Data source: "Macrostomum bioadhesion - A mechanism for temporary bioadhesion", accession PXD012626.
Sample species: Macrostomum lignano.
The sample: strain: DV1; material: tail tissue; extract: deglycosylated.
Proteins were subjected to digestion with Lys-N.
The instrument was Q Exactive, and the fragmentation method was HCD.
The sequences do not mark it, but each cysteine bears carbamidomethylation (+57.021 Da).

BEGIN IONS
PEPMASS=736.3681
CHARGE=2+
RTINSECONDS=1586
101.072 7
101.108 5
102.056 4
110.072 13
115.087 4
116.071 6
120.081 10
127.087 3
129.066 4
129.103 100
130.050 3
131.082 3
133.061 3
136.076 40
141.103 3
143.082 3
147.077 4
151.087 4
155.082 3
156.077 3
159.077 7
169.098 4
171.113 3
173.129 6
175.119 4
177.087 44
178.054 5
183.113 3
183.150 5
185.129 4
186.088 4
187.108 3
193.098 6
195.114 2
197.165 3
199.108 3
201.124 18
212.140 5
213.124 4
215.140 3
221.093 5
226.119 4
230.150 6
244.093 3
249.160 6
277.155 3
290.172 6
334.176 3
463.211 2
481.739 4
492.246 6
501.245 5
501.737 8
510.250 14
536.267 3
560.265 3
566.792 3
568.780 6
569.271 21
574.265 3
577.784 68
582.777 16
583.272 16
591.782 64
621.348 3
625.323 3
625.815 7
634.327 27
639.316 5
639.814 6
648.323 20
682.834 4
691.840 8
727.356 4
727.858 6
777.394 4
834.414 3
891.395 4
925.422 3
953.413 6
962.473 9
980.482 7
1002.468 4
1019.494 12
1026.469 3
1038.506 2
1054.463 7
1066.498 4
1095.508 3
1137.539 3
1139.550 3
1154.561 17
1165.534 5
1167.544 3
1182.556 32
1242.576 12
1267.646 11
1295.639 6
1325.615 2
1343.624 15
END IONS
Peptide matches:
* KTFDREGQGYISA (prob. 0.90)
PTMs: none | Molecular formula: C64H98N18O22 | Calculated monoisotopic mass: 1470.7103 Da | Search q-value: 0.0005 | Observed mass: 1470.722 Da | Cleavage: one end was not made by the enzyme
Peak labels:
101.07 Imm-Q
101.11 a1
102.06 Imm-E
120.08 Imm-F
136.08 Imm-Y
159.08 y2-H2O
173.13 internal IS-CO
177.09 y2
183.11 internal IS-H2O
186.09 internal GQ
193.10 internal GY-CO
201.12 internal IS
212.14 b2-H2O
213.12 b2-NH3
221.09 internal GY
230.15 b2
249.16 internal YI-CO
277.16 internal YI
290.17 y3
334.18 internal GYI
481.74 b8^2+
492.25 b4
501.25 b9-H2O^2+
501.74 b9-NH3^2+
582.78 b10-H2O^2+
583.27 b10-NH3^2+
591.78 b10^2+
639.32 b11-H2O^2+
639.81 b11-NH3^2+
648.32 b11^2+
682.83 b12-H2O^2+
691.84 b12^2+
727.36 p-H2O^2+
727.86 p-NH3^2+
777.39 b6
834.41 b7
962.47 b8
980.48 y9
1002.47 b9-NH3
1019.49 b9
1095.51 y10
1154.56 a10
1165.53 b10-NH3
1182.56 b10
1242.58 y11
1267.65 a11
1295.64 b11
1325.62 y12-H2O
1343.62 y12